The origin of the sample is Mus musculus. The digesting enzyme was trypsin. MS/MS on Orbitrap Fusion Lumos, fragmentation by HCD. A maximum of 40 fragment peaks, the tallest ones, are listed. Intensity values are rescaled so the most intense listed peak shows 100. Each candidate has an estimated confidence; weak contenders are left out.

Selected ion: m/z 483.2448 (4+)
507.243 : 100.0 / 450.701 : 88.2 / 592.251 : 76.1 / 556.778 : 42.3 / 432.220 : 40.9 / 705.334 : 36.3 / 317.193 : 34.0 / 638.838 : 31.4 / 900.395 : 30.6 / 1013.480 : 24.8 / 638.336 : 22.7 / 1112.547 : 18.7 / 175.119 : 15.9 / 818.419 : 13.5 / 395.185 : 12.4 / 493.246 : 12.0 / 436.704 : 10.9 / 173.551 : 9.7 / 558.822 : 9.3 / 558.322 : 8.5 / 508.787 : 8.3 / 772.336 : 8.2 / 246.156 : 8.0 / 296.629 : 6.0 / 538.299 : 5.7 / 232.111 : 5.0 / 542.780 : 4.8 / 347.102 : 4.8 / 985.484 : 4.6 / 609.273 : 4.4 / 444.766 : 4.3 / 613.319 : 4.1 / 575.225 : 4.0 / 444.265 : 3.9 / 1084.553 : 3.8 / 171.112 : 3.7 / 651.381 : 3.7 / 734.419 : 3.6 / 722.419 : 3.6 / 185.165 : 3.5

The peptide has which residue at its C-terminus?
That is arginine (R).

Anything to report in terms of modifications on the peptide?
Yes. What should be reported: carbamidomethylation on C12.

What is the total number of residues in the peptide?
The peptide has 16 residues.

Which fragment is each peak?
- y1, 175.119
- y2, 246.156
- y5(2+), 296.629
- y3, 317.193
- internal-C(cam)DA, 347.102
- y4, 432.220
- b7(2+), 450.701
- b8(2+), 507.243
- b9(2+), 556.778
- y5-NH3, 575.225
- y5, 592.251
- b5, 609.273
- b10(2+), 613.319
- y6, 705.334
- b6, 772.336
- y7, 818.419
- b7, 900.395
- a8, 985.484
- b8, 1013.480
- a9, 1084.553
- b9, 1112.547

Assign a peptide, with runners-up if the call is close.
AHREDYQLVILC(cam)DAAR
Certainty: almost certain, 99%
Alternative assignments: none close

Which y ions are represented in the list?
y1, y2, y3, y4, y5, y6 and y7.

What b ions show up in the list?
b5, b6, b7, b8, b9 and b10.